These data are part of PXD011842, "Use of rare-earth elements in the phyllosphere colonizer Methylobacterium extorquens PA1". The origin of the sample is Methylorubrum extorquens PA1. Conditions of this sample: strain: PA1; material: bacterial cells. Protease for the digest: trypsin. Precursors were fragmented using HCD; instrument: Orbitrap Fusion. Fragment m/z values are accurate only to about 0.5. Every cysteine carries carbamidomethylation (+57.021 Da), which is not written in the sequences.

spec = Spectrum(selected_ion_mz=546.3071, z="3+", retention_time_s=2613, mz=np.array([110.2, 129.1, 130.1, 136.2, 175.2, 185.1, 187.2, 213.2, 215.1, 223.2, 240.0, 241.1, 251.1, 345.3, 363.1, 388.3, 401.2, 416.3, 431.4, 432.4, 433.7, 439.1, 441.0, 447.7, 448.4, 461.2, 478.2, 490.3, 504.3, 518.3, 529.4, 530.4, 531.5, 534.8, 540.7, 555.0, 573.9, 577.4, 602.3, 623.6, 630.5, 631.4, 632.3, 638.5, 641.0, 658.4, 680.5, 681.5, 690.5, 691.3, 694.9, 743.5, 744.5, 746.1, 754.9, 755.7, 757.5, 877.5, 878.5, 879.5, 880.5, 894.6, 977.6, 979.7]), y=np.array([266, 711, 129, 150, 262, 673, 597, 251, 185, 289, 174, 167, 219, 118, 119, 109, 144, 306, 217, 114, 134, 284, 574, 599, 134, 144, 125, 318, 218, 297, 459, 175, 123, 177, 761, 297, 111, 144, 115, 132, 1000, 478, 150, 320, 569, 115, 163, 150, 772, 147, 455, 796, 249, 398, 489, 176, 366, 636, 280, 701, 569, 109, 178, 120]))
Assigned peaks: 175.2 -> y1 +R | 345.3 -> y3 +AV | 416.3 -> y4 +A | 529.4 -> y5 +I | 630.5 -> y6 +T | 743.5 -> y7 +L | 441.0 -> y8 2+ +H | 979.7 -> y9 +V | 490.3 -> y9 2+ | 641.0 -> y12 2+ +GDE | 690.5 -> y13 2+ +V | 754.9 -> y14 2+ +E | 658.4 -> b6 | 757.5 -> b7 +V | 894.6 -> b8 +H | 447.7 -> b8 2+ | 504.3 -> b9 2+ +L | 555.0 -> b10 2+ or y10 2+ | 540.7 -> prec-H2O 3+ | 110.2 -> imm H | 530.4 -> y5 isotope | 631.4 -> y6 isotope | 744.5 -> y7 isotope
Proposed peptide: KEVGDEVHLTIAAVR
P(correct): 0.99
Elemental formula: C71H121N21O23
Calculated monoisotopic mass: 1635.8944 Da
Precursor error: +3.1 ppm
Backbone bonds with an ion: 11 of 14
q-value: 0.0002
Precursor neutral mass: 1635.899 Da
Order not shown by the fragments: G4-E6, A13-V14